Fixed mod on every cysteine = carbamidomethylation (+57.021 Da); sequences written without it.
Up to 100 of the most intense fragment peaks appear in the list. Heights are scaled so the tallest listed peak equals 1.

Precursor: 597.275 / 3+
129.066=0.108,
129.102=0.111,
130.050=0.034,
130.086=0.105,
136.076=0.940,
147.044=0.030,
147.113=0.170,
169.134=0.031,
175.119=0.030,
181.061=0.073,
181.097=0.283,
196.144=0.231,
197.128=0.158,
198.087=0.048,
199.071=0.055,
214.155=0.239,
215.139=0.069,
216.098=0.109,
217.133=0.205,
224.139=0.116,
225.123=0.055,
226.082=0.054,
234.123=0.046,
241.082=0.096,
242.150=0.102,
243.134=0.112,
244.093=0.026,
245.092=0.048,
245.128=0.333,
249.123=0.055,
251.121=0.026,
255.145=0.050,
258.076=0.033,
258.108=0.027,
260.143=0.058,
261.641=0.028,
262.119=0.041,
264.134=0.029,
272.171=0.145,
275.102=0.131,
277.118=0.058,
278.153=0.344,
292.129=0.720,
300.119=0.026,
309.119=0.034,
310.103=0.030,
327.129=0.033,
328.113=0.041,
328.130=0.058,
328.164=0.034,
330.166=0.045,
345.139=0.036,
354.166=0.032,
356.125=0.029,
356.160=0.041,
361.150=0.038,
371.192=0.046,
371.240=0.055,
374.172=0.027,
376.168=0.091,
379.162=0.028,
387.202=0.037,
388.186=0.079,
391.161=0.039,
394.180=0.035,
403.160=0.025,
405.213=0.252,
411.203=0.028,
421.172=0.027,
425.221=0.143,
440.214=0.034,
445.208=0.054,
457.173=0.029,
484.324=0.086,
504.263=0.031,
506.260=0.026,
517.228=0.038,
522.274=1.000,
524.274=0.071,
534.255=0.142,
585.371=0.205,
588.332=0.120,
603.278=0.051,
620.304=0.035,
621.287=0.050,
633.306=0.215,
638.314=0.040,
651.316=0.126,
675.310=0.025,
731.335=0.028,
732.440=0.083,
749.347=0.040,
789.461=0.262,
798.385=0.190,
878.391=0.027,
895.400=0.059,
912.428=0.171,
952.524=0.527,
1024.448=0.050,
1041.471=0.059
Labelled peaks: 522.27 y4+, 136.08 imm. Y, 292.13 b2+, 278.15 y2+, 245.13 internal-PF, 405.21 b3+, 214.16 internal-QL-CO, 633.31 y5-H2O+, 217.13 internal-PF-CO, 798.39 y6+, 912.43 y7+, 147.11 y1+, 425.22 y3+, 534.26 b4+, 275.10 b2-NH3+, 651.32 y5+, 243.13 internal-LE, 129.10 y1-H2O+, 216.10 internal-SQ, 130.09 y1-NH3+, 242.15 internal-QL, 376.17 internal-PFM, 388.19 b3-NH3+, 215.14 internal-LE-CO, 1041.47 y8+, 895.40 y7-NH3+, 260.14 y2-H2O+, 277.12 internal-FE, 225.12 internal-LE-H2O, 249.12 internal-FE-CO, 226.08 internal-EN-H2O, 603.28 b5-H2O+, 1024.45 y8-NH3+, 621.29 b5+, 198.09 internal-SQ-H2O, 234.12 internal-NF-CO, 371.19 internal-QLE, 330.17 internal-LES, 262.12 internal-NF, 356.16 internal-FEP-H2O, 749.35 b6+, 391.16 internal-ENF, 517.23 b4-NH3+, 387.20 b3-H2O+, 345.14 internal-ESQ, 327.13 internal-ESQ-H2O, 504.26 y4-H2O+, 264.13 a2+, 731.34 b6-H2O+, 261.64 y4++, 374.17 internal-FEP, 258.11 internal-QE, 878.39 b7+, 244.09 internal-EN, 506.26 a4+
Candidate: YQLESQENFEPFMK [99%]
Formula: C81H116N18O26S
Monoisotopic mass: 1788.8029 Da
Cleavages seen: 12 of 13
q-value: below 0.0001
Order not fixed by the main ion series: Y1-Q2

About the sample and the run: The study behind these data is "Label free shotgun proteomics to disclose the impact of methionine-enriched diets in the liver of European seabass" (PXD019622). The sample under study is from Dicentrarchus labrax. Experimental condition: material: liver; time: 85 days of feeding. Proteins were proteolysed with trypsin. Acquisition instrument: Q Exactive.